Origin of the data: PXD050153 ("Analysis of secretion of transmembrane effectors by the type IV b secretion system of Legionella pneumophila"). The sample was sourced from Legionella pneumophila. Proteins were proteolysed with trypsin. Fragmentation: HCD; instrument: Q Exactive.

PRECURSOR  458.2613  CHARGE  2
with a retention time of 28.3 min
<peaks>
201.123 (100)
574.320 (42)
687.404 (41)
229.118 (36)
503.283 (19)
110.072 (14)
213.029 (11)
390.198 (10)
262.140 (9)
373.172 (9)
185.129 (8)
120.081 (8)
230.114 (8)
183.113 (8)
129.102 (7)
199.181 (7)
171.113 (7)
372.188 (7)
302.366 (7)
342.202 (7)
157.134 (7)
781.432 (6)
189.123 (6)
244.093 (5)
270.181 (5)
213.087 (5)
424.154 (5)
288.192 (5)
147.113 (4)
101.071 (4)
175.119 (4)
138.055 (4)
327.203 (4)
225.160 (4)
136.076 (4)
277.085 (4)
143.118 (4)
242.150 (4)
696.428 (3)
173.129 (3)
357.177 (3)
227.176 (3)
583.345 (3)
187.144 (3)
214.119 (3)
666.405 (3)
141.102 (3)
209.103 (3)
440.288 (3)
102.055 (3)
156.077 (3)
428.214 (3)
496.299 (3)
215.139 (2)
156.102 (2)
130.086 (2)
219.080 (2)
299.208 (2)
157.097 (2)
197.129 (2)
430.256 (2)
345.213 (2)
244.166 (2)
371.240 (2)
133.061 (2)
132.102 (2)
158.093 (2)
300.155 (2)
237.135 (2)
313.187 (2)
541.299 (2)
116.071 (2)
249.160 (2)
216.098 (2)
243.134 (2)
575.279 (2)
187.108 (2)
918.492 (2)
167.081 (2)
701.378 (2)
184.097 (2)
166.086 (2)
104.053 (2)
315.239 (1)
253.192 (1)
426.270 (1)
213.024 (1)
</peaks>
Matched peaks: 101.071 is imm Q; 129.102 is y1-H2O; 130.086 is y1-NH3; 147.113 is y1; 157.134 is internal LA-CO; 185.129 is internal LA; 199.181 is internal LL-CO; 201.123 is a2; 216.098 is internal QD-CO; 227.176 is internal LL; 229.118 is b2; 242.150 is internal LQ; 244.093 is internal QD; 262.140 is y2; 313.187 is internal ALQ; 342.202 is b3; 357.177 is internal LQD; 372.188 is y3-H2O; 373.172 is y3-NH3; 390.198 is y3; 426.270 is internal LALQ; 428.214 is internal ALQD; 503.283 is y4; 574.320 is y5; 687.404 is y6
Candidate sequences:
1. DLLALQDK	0.99
Modified residues: none
Calculated mass: 914.5073 Da
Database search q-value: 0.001
Organism: Legionella pneumophila